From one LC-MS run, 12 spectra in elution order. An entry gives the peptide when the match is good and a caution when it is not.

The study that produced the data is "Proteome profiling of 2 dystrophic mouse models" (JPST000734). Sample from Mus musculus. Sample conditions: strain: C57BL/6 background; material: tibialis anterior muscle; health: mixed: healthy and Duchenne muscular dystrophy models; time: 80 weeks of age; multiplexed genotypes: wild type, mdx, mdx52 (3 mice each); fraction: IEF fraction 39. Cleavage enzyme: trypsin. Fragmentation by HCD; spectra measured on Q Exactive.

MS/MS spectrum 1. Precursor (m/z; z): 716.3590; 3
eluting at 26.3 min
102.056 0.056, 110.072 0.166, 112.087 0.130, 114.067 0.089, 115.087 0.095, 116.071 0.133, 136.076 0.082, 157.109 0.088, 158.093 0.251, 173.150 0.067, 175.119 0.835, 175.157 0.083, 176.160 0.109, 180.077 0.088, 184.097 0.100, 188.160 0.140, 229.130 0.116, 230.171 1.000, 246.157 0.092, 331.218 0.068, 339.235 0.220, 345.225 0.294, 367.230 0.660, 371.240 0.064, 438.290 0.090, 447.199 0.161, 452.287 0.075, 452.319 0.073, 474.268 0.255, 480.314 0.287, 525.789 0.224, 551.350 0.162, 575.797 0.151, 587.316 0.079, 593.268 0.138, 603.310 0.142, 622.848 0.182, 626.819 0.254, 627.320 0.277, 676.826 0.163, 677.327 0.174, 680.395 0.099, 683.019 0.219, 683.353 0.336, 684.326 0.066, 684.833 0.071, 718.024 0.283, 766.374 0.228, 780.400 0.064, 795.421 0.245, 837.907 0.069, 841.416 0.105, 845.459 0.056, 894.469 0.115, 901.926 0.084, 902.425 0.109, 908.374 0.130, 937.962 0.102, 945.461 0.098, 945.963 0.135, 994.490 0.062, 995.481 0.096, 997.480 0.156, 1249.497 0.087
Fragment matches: 175.119 y1, 246.157 y2, 345.225 y3, 474.268 y4, 603.310 y5, 766.374 y6, 994.490 y7, 575.797 y8++, 676.826 y10++, 367.230 b1, 480.314 b2, 551.350 b3, 680.395 b4, 795.421 b5, 997.480 b7, 901.926 b12++, 157.109 y1-H2O, 158.093 y1-NH3, 229.130 y2-NH3, 339.235 a1, 452.319 a2, 677.327 internal RK[+100.0160]YE, 102.056 immonium E, 110.072 immonium H, 112.087 immonium R-NH3, 136.076 immonium Y, 230.171 whole tag, 902.425 b12++ isotope
Best candidate: [+229.1629]-HIAEDSDRK[+100.0160]YEEVAR, 0.90
Modified residues: a TMT 6/10/11-plex tag on the N-terminus and succinylation on K9 | Monoisotopic mass: 2146.0494 Da | Share of listed intensity explained: 58% | Cleavages seen: 13 of 14 | Source protein: Tropomyosin beta chain (Tpm2, P58774) | Position in protein: 153-167 | Protein's organism: Mus musculus

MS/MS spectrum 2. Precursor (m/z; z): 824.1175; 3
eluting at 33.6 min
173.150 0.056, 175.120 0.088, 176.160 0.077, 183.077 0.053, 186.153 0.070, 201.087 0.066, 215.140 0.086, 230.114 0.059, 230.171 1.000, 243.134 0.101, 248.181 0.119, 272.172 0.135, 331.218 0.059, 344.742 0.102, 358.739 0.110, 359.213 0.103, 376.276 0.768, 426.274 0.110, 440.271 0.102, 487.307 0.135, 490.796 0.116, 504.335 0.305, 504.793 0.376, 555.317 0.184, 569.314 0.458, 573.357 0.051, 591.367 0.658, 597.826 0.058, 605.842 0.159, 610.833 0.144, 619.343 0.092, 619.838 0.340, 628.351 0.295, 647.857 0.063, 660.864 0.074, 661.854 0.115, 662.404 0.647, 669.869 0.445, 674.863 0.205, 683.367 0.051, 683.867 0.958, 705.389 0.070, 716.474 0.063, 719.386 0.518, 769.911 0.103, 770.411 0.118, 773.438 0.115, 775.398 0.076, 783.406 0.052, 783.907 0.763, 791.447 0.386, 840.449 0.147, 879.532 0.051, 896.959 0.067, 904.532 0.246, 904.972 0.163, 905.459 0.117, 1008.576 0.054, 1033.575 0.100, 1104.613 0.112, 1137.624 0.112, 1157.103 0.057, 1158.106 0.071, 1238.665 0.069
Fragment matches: 376.276 y1, 504.335 y2, 591.367 y3, 662.404 y4, 791.447 y5, 904.532 y6, 1033.575 y7, 1104.613 y8, 359.213 b1, 716.474 b2, 358.739 b2++, 879.532 b3, 440.271 b3++, 1008.576 b4, 504.793 b4++, 1137.624 b5, 569.314 b5++, 1238.665 b6, 619.838 b6++, 683.867 b7++, 719.386 b8++, 783.907 b9++, 840.449 b10++, 904.972 b11++, 487.307 y2-NH3, 573.357 y3-H2O, 773.438 y5-H2O, 610.833 b6-H2O++, 674.863 b7-H2O++, 775.398 b9-NH3++, 331.218 a1, 183.077 internal AE-H2O, 201.087 internal AE, 215.140 internal EL-CO, 230.114 internal TQ, 243.134 internal EL, 230.171 whole tag
Best candidate: [+229.1629]-Q[+0.9840]K[+229.1629]YEETQAELEASQK[+229.1629], 0.99
Modified residues: a TMT 6/10/11-plex tag on the N-terminus, deamidation on Q1, a TMT 6/10/11-plex tag on K2 and a TMT 6/10/11-plex tag on K15 | Monoisotopic mass: 2469.3207 Da | Share of listed intensity explained: 76% | Cleavages seen: 14 of 14 | Source protein: Myosin-4 (Myh4, Q5SX39) | Position in protein: 1462-1476 | Protein's organism: Mus musculus

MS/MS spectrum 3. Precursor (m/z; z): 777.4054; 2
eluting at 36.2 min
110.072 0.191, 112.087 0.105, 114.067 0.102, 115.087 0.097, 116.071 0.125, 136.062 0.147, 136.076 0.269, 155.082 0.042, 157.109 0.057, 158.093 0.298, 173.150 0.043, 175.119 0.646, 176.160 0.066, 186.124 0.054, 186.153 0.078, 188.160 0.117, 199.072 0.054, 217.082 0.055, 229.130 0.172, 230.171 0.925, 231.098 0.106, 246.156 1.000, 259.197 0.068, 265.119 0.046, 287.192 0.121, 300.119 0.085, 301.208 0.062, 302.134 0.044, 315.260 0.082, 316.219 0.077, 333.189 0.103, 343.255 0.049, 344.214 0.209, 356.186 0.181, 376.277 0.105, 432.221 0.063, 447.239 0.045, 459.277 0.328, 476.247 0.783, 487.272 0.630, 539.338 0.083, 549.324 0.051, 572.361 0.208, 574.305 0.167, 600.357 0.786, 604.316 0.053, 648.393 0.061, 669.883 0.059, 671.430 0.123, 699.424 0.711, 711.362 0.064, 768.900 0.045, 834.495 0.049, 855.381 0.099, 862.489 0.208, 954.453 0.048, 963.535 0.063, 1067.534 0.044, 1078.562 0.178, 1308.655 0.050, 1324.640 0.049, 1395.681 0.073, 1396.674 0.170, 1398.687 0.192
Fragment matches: 175.119 y1, 246.156 y2, 476.247 y4, 855.381 y7, 954.453 y8, 1067.534 y9, 287.192 b1, 344.214 b2, 487.272 b3, 600.357 b4, 699.424 b5, 862.489 b6, 963.535 b7, 1078.562 b8, 1308.655 b10, 157.109 y1-H2O, 158.093 y1-NH3, 229.130 y2-NH3, 259.197 a1, 316.219 a2, 459.277 a3, 572.361 a4, 671.430 a5, 834.495 a6, 199.072 internal TD-H2O, 217.082 internal TD, 231.098 internal TE, 265.119 internal YT, 302.134 internal TEA, 112.087 immonium R-NH3, 136.076 immonium Y, 230.171 whole tag
Best candidate: [+229.1629]-GGE[+14.0157]LVYTDTEAR, 0.90
Modified residues: a TMT 6/10/11-plex tag on the N-terminus and methylation on E3 | Monoisotopic mass: 1552.7936 Da | Share of listed intensity explained: 75% | Cleavages seen: 10 of 11 | Source protein: Plectin (Plec, Q9QXS1) | Position in protein: 3035-3046 | Protein's organism: Mus musculus

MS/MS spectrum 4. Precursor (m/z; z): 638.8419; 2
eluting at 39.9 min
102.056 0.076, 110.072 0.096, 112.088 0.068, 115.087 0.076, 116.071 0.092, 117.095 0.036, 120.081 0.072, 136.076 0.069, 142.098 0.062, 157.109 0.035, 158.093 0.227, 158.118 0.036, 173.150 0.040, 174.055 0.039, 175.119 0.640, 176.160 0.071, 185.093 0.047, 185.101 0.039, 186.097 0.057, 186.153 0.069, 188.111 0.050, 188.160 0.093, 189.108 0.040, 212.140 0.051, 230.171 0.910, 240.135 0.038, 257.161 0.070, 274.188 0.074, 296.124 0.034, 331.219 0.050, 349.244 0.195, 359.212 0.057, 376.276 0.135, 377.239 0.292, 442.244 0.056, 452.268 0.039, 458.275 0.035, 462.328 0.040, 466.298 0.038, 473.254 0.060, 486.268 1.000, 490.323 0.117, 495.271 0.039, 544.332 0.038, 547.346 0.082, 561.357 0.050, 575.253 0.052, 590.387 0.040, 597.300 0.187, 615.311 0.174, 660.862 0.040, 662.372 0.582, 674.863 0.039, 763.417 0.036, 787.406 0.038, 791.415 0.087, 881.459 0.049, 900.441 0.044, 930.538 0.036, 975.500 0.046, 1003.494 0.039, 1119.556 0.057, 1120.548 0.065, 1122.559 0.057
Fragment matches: 175.119 y1, 274.188 y2, 486.268 y4, 615.311 y5, 900.441 y8, 377.239 b1, 490.323 b2, 547.346 b3, 662.372 b4, 791.415 b5, 1003.494 b7, 157.109 y1-H2O, 158.093 y1-NH3, 257.161 y2-NH3, 597.300 y5-H2O, 349.244 a1, 462.328 a2, 763.417 a5, 975.500 a7, 102.056 immonium E, 112.088 immonium R-NH3, 120.081 immonium F, 230.171 whole tag
Best candidate: [+229.1629]-FLGDEE[-18.0106]TVR, 0.50; or [+229.1629]-FLGDEET[-18.0106]VR, 0.40
Localization is not certain.

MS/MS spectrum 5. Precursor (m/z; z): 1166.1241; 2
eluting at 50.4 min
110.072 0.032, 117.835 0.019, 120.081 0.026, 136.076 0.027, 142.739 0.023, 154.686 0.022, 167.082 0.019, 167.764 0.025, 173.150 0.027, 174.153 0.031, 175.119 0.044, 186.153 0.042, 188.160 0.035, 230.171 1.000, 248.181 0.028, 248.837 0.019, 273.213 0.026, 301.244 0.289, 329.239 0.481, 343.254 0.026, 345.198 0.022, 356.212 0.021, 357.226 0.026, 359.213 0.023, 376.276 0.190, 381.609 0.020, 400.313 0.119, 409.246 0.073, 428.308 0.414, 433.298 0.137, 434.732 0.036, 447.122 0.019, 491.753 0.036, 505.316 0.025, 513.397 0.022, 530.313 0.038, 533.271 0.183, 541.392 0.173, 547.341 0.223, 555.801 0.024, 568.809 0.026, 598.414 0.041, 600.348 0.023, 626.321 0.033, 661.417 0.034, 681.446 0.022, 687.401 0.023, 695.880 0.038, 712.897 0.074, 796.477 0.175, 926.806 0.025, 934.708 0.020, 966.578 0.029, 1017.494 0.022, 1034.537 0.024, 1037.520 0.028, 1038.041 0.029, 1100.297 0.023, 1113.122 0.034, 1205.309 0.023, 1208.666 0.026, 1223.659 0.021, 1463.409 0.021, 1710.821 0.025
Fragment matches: 376.276 y1, 433.298 y2, 329.239 b1, 428.308 b2, 541.392 b3, 598.414 b4, 530.313 y3-H2O, 687.401 y4-NH3, 681.446 b5-CH4SO, 796.477 b6-CH4SO, 966.578 b8-CH4SO, 301.244 a1, 400.313 a2, 513.397 a3, 120.081 immonium F, 136.076 immonium Y, 230.171 whole tag
Best candidate: [+229.1629]-VVIGM[+15.9949]DVAASEFYRN[+0.9840]GK[+229.1629], 0.40

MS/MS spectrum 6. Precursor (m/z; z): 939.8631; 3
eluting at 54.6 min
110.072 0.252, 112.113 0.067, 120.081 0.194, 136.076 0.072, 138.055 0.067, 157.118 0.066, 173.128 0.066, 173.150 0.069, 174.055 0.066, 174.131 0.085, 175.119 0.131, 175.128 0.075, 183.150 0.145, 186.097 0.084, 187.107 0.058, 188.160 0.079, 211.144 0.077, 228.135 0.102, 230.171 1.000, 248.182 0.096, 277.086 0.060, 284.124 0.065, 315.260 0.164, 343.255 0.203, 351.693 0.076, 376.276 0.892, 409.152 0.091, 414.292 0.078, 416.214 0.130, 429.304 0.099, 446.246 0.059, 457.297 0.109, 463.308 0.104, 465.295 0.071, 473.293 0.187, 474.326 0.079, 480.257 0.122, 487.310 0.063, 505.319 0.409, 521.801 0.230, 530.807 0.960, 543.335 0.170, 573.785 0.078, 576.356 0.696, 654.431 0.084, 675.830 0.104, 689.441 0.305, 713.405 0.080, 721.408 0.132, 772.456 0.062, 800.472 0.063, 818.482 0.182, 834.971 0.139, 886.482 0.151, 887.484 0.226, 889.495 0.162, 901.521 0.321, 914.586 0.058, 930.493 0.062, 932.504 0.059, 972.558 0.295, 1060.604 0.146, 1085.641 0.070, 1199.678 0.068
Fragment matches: none
Best candidate: none found

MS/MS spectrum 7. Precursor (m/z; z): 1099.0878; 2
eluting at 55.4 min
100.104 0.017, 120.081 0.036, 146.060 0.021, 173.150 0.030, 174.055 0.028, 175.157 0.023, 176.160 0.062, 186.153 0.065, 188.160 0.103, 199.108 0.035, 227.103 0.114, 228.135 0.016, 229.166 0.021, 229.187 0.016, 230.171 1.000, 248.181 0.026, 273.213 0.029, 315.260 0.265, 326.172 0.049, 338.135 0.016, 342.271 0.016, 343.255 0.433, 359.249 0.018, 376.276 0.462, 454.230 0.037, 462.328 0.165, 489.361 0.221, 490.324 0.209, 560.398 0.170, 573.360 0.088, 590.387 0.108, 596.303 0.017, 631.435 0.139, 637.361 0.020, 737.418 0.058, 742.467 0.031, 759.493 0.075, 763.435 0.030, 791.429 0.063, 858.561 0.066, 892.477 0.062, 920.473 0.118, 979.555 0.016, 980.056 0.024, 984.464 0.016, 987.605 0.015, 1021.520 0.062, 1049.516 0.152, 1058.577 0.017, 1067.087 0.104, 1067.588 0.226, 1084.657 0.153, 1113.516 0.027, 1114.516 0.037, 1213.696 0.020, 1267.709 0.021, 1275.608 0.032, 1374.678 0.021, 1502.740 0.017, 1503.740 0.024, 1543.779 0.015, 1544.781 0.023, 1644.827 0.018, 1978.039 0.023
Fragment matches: 376.276 y1, 489.361 y2, 560.398 y3, 631.435 y4, 759.493 y5, 858.561 y6, 987.605 y7, 1084.657 y8, 1213.696 y9, 343.255 b1, 490.324 b2, 637.361 b3, 984.464 b5, 1113.516 b6, 359.249 y1-NH3, 742.467 y5-NH3, 1543.779 y11-NH3, 573.360 b3-CH4SO, 791.429 b4-CH4SO, 920.473 b5-CH4SO, 1049.516 b6-CH4SO, 1275.608 b8-CH4SO, 1374.678 b9-CH4SO, 1502.740 b10-CH4SO, 315.260 a1, 462.328 a2, 1067.087 precursor-CH4SO++, 199.108 internal EP-CO, 227.103 internal EP, 228.135 internal VQ, 326.172 internal PEV, 454.230 internal PEVQ, 596.303 internal PEVQAA, 120.081 immonium F, 230.171 whole tag, 1067.588 precursor-CH4SO++ isotope, 1114.516 b6 isotope, 1503.740 b10-CH4SO isotope, 1544.781 y11-NH3 isotope
Best candidate: [+229.1629]-LFM[+15.9949]W[+31.9898]EEPEVQAALK[+229.1629], 0.85
Modified residues: a TMT 6/10/11-plex tag on the N-terminus, oxidation on M3, dioxidation on W4 and a TMT 6/10/11-plex tag on K14 | Monoisotopic mass: 2196.1542 Da | Share of listed intensity explained: 84% | Cleavages seen: 12 of 13 | Source protein: C->U-editing enzyme APOBEC-2 (Apobec2, Q9WV35) | Position in protein: 154-167 | Protein's organism: Mus musculus

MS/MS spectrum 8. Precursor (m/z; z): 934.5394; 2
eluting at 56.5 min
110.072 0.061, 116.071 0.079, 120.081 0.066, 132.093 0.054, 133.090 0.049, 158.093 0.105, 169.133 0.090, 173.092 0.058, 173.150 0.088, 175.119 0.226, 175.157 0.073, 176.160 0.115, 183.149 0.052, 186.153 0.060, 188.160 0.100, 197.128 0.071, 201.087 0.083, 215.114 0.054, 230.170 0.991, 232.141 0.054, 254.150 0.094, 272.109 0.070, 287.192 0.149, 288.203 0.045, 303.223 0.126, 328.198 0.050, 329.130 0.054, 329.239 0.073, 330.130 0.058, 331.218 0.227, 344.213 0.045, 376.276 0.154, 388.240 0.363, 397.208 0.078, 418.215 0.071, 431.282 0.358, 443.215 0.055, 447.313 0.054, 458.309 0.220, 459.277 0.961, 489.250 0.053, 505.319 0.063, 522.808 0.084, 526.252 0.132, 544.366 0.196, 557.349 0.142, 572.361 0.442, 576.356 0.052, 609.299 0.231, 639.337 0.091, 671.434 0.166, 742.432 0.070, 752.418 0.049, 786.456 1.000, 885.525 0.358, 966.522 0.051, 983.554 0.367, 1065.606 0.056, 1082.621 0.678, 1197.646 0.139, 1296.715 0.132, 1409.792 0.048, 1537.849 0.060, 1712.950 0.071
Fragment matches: 175.119 y1, 232.141 y2, 458.309 y4, 983.554 y9, 1082.621 y10, 1197.646 y11, 1296.715 y12, 1409.792 y13, 1537.849 y15, 331.218 b1, 388.240 b2, 459.277 b3, 572.361 b4, 671.434 b5, 786.456 b6, 885.525 b7, 158.093 y1-NH3, 215.114 y2-NH3, 328.198 y3-NH3, 966.522 y9-NH3, 303.223 a1, 431.282 a3, 544.366 a4, 169.133 internal VP-CO, 173.092 internal GE[+14.0157]-CO, 197.128 internal VP, 201.087 internal GE[+14.0157], 254.150 internal PVG, 330.130 internal GE[+14.0157]E, 397.208 internal PVGE[+14.0157], 443.215 internal GE[+14.0157]EL, 526.252 internal PVGE[+14.0157]E, 639.337 internal PVGE[+14.0157]EL, 230.170 whole tag
Best candidate: [+229.1629]-TGAIVDVPVGE[+14.0157]ELLGR, 0.45; or [+229.1629]-TGAIVDVPVGEE[+14.0157]LLGR, 0.45
Localization is not certain.
Source protein: ATP synthase F(1) complex subunit alpha, mitochondrial (Atp5f1a, Q03265) | Position in protein: 134-149 | Protein's organism: Mus musculus

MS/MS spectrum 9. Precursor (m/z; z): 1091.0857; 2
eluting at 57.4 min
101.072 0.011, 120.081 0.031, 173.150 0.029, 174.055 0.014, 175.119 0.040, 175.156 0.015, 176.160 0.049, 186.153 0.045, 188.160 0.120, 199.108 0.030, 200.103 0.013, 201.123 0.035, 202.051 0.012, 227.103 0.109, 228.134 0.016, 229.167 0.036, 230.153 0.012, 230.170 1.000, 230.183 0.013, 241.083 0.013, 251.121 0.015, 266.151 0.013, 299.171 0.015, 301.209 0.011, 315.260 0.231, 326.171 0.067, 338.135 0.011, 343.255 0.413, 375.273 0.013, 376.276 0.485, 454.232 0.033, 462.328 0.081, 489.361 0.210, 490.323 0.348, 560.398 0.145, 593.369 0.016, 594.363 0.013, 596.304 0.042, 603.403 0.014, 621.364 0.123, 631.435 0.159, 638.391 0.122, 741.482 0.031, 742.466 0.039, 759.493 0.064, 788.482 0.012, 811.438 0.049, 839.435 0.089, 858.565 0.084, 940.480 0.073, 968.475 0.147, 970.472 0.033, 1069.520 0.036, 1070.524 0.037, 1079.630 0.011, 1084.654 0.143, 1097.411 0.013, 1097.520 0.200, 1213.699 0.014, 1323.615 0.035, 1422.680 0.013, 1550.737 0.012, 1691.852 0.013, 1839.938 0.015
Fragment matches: 376.276 y1, 489.361 y2, 560.398 y3, 631.435 y4, 759.493 y5, 858.565 y6, 1084.654 y8, 1213.699 y9, 1691.852 y12, 343.255 b1, 490.323 b2, 621.364 b3, 839.435 b4, 968.475 b5, 1097.520 b6, 1323.615 b8, 1422.680 b9, 1550.737 b10, 742.466 y5-NH3, 315.260 a1, 462.328 a2, 593.369 a3, 811.438 a4, 940.480 a5, 1069.520 a6, 199.108 internal EP-CO, 200.103 internal QA, 227.103 internal EP, 228.134 internal VQ, 299.171 internal VQA, 326.171 internal PEV, 454.232 internal PEVQ, 596.304 internal PEVQAA, 101.072 immonium Q, 120.081 immonium F, 230.170 whole tag, 1070.524 a6 isotope
Best candidate: [+229.1629]-LFMW[+31.9898]EEPEVQAALK[+229.1629], 0.90
Modified residues: a TMT 6/10/11-plex tag on the N-terminus, dioxidation on W4 and a TMT 6/10/11-plex tag on K14 | Monoisotopic mass: 2180.1593 Da | Share of listed intensity explained: 86% | Cleavages seen: 12 of 13 | Source protein: C->U-editing enzyme APOBEC-2 (Apobec2, Q9WV35) | Position in protein: 154-167 | Protein's organism: Mus musculus

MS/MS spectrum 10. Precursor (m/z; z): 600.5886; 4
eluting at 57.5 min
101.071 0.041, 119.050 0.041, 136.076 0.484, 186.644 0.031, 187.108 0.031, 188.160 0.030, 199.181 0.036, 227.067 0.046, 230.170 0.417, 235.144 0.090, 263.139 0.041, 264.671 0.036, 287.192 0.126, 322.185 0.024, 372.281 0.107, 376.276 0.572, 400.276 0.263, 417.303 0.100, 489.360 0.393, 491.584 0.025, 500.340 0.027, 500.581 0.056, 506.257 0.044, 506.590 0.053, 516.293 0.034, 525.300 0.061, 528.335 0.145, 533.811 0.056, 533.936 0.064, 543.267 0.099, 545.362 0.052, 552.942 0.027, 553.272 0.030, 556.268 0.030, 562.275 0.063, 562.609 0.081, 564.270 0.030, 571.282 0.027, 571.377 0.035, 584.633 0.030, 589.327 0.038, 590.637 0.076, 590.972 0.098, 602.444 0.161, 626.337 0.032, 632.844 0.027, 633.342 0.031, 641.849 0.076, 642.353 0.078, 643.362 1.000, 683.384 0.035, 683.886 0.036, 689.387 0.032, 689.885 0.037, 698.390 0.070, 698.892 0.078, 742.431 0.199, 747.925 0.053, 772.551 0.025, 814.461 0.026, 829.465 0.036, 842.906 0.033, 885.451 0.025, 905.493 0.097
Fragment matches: 376.276 y1, 489.360 y2, 602.444 y3, 772.551 y5, 641.849 y9++, 698.390 y10++, 747.925 y11++, 287.192 b1, 400.276 b2, 528.335 b3, 643.362 b4, 742.431 b5, 905.493 b6, 589.327 y8-H2O++, 632.844 y9-H2O++, 689.387 y10-H2O++, 626.337 b4-NH3, 372.281 a2, 500.340 a3, 235.144 internal VY-CO, 263.139 internal VY, 101.071 immonium Q, 136.076 immonium Y, 230.170 whole tag, 633.342 y9-H2O++ isotope, 642.353 y9++ isotope, 689.885 y10-H2O++ isotope, 698.892 y10++ isotope
Best candidate: [+229.1629]-GIQDVYVLSEQQGLLLK[+229.1629] and a calcium ion in place of two protons (+37.947 Da), position not fixed by the fragments, 0.90
Source protein: Major vault protein (Mvp, Q9EQK5) | Position in protein: 319-335 | Protein's organism: Mus musculus

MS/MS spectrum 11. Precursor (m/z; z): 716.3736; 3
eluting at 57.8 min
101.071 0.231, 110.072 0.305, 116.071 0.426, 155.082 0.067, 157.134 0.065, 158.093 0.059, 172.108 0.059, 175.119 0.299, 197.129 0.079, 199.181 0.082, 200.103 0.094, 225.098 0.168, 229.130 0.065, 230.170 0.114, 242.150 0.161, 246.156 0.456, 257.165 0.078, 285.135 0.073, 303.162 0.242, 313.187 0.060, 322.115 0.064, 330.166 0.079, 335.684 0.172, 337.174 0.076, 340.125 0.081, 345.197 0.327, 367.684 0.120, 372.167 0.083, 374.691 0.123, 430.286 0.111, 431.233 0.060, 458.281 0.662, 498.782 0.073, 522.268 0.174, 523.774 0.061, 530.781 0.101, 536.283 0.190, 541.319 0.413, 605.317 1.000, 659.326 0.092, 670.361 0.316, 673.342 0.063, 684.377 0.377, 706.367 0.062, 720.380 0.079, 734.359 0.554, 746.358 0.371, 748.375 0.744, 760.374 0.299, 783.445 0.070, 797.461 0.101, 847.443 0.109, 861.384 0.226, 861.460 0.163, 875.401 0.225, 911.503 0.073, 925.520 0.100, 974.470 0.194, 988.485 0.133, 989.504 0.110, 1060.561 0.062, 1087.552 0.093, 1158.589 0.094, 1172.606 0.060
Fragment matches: none
Best candidate: no confident match

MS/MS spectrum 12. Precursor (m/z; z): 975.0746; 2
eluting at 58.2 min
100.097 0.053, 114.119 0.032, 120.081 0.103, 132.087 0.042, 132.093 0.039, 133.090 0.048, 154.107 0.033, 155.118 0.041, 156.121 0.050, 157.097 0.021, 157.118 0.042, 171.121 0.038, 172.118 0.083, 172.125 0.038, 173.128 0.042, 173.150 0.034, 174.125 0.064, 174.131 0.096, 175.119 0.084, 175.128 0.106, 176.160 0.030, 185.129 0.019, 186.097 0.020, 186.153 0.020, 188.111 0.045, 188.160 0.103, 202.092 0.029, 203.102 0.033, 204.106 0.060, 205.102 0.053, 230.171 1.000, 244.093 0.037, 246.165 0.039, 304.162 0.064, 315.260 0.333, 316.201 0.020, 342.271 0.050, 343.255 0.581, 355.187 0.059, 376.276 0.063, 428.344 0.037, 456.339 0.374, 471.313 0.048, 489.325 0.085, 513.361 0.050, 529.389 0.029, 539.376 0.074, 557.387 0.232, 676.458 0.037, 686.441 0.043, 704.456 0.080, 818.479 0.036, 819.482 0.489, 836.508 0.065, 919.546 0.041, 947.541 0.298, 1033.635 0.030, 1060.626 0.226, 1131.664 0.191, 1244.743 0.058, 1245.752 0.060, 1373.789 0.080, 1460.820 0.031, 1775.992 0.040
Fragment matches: 376.276 y1, 489.325 y2, 818.479 y5, 343.255 b1, 456.339 b2, 557.387 b3, 704.456 b4, 819.482 b5, 947.541 b6, 1060.626 b7, 1131.664 b8, 1244.743 b9, 1373.789 b10, 1460.820 b11, 471.313 y2-H2O, 539.376 b3-H2O, 686.441 b4-H2O, 315.260 a1, 428.344 a2, 529.389 a3, 676.458 a4, 919.546 a6, 185.129 internal LA, 244.093 internal DQ, 120.081 immonium F, 230.171 whole tag, 1245.752 b9 isotope
Best candidate: [+229.1629]-ILTFDQLALESP[+15.9949]K[+229.1629], 0.90
Modified residues: a TMT 6/10/11-plex tag on the N-terminus, oxidation on P12 and a TMT 6/10/11-plex tag on K13 | Monoisotopic mass: 1948.1287 Da | Share of listed intensity explained: 72% | Cleavages seen: 12 of 12 | Source protein: Large ribosomal subunit protein eL18 (Rpl18, P35980) | Position in protein: 120-132 | Protein's organism: Mus musculus